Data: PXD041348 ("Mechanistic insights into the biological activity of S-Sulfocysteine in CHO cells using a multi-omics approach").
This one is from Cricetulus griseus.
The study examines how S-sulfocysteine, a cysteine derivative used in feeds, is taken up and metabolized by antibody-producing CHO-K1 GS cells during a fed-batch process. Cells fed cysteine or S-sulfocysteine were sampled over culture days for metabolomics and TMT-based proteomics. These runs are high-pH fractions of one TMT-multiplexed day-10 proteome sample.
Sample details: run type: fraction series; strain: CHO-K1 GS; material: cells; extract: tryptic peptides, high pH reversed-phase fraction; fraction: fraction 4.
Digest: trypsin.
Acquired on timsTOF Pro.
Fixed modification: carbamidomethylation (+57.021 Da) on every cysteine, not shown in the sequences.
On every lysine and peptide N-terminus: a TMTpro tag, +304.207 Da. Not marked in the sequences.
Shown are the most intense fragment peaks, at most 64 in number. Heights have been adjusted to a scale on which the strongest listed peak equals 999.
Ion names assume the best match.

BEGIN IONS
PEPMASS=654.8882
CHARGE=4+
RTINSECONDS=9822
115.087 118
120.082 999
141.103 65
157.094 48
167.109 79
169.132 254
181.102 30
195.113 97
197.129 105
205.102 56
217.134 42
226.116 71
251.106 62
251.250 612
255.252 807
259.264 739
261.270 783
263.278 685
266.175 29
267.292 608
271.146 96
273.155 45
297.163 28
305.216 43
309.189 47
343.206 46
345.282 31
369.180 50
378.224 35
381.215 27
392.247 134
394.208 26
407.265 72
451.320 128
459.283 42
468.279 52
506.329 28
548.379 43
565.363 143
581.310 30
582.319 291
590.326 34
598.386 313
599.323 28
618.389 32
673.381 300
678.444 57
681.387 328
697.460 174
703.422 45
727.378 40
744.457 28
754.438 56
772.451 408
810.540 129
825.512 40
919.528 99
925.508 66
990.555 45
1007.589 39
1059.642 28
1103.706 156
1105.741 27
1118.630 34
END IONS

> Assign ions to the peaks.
{"immonium F": 120.082, "b(5)": 772.451, "y(2)": 598.386, "b(4)": 673.381, "y(3)": 697.460, "y(7)": 1103.706, "b(1)": 392.247, "y(4)": 810.540, "y(1)": 451.320, "b(6)": 919.528, "int PPVL": 407.265, "b(5)-18": 754.438, "b(7)": 990.555, "tag ion": 305.216, "y(16)-17^2": 1007.589, "b(8)": 1118.630, "int PQAPPV": 590.326, "a(5)": 744.457, "int PPSV": 381.215, "int PQAP": 394.208}

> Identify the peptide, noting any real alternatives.
- SPPSVFAQVPQAPPVLVFK (0.99)

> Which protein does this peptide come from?
Aspartate aminotransferase (Got1, G3GZZ0), residues 2 to 20.